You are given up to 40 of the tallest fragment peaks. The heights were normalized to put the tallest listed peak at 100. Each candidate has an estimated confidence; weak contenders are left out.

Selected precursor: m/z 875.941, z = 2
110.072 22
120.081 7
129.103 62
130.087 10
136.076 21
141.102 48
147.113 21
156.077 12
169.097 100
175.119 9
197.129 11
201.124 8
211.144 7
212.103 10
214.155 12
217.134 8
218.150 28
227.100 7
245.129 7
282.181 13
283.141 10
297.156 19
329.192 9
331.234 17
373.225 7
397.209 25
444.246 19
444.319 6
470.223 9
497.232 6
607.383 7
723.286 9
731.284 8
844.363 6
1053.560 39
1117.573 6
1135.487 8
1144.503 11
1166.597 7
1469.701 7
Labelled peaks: 147.113 = y1+, 218.150 = y2+, 331.234 = y3+, 444.319 = y4+, 607.383 = y5+, 1166.597 = y10+, 1469.701 = y13+, 169.097 = b2+, 282.181 = b3+, 397.209 = b4+, 1144.503 = b11+, 129.103 = y1-H2O+, 130.087 = y1-NH3+, 201.124 = y2-NH3+, 141.102 = a2+, 136.076 = imm Y
Plausible peptides:
1. PAIDSTLSDEDYIIAK | firm, 99%
Elemental formula: C77H123N17O29 | Explained intensity: 59% | Cleavages seen: 9 of 15 | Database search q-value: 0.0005 | Protein match: Integrator complex subunit 10 (LOC118273298, A0A9R0DAD1) | Position in protein: 2-17 | Neutral mass: 1749.867 Da | Order not fixed by the main ion series: P1-A2, S5-T6, L7-D11

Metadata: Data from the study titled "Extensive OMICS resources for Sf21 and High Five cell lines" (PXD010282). The study covers Spodoptera frugiperda and Trichoplusia ni. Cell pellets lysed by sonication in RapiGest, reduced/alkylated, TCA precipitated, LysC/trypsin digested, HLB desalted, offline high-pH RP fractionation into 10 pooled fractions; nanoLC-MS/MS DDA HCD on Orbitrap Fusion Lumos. Conditions of this sample: strain: Sf21; material: cells; extract: tryptic peptides, high pH reversed-phase prefractionated; method: MaxQuant Andromeda peak list, HCD FTMS. Peptides were generated by digestion with trypsin. These are deconvoluted peaks, so an ion of higher charge, the precursor included, can appear at its 1+ m/z.